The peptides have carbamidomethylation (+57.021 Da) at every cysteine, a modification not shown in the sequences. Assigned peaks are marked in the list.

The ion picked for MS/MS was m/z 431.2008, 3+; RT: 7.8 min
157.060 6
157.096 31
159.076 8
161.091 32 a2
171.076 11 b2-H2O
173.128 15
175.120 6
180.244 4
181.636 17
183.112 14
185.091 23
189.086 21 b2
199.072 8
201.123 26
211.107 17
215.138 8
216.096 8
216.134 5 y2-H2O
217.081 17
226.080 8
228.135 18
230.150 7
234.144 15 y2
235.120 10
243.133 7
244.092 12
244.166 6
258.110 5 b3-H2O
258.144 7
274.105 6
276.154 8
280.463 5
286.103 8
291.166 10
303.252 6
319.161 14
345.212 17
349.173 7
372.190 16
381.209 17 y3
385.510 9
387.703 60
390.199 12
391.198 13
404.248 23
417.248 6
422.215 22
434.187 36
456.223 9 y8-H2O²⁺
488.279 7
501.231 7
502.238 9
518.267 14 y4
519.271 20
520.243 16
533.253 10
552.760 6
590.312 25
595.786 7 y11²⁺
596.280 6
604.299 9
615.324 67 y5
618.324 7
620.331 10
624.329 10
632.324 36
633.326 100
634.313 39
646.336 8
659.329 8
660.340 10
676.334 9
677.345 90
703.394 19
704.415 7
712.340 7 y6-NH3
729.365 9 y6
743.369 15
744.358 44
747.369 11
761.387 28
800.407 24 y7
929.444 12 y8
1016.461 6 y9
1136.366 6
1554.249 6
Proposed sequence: TSSSEANPHFSK
Estimated probability: 0.99
Other possibilities: none close
PTMs: none | Matched intensity: 19% | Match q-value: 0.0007 | Species: Saccharomyces cerevisiae | Residues the ladder does not order: S11-K12
Probable co-eluting peptide: SPSADIGSK (2+), giving 185.091 = b2, 291.166 = y3, 404.248 = y4, 590.312 = y6, 677.345 = y7

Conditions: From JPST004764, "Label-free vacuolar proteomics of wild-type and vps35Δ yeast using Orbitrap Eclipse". Sample from Saccharomyces cerevisiae. Conditions of this sample: strain: BY4741; material: isolated vacuoles; genotype: vps35 deletion; time: stationary phase. Protein cleavage by trypsin. Run on Orbitrap Eclipse, fragmented with HCD.